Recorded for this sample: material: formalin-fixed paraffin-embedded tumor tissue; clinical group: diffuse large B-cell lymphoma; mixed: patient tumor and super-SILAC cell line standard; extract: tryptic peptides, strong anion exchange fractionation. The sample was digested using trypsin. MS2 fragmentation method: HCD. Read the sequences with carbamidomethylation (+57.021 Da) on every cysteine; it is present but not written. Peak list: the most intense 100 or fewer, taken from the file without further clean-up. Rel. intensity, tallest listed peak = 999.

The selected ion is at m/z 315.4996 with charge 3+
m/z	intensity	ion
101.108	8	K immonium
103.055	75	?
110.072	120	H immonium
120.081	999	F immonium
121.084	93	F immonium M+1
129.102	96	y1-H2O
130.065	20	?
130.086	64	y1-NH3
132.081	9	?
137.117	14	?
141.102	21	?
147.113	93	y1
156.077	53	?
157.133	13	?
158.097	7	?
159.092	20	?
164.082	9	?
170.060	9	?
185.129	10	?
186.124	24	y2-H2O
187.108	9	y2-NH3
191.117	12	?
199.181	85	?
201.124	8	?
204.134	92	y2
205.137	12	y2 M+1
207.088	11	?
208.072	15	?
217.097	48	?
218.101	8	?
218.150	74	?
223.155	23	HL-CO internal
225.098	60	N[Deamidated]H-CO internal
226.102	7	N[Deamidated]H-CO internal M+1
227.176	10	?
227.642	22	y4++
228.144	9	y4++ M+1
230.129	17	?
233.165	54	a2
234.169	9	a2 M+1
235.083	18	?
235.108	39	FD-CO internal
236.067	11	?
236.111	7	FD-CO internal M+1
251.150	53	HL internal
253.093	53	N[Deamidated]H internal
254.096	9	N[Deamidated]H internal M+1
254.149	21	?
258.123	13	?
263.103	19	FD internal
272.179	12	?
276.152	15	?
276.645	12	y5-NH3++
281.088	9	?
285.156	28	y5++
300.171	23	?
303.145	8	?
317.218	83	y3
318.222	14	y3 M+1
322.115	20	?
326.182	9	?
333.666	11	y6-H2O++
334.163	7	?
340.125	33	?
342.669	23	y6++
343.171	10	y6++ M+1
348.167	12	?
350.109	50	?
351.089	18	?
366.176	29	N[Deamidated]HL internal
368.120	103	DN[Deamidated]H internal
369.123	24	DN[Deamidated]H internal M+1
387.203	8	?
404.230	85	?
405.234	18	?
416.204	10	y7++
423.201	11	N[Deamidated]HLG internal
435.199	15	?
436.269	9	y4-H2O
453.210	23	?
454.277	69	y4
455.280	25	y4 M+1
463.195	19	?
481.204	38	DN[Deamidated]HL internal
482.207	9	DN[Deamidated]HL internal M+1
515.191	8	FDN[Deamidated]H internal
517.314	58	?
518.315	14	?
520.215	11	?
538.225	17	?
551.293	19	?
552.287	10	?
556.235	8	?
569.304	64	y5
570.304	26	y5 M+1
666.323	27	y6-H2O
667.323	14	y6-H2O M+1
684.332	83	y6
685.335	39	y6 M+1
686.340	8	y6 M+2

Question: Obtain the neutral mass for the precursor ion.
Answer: 943.477 Da, i.e. (m/z − 1.00728) × 3.

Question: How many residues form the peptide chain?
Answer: A total of 8 residues.

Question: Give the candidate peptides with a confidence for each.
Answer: LFDN[Deamidated]HLGK, 0.99

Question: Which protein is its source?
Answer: Myosin-7 (MYH7, P12883), residues 552 to 559.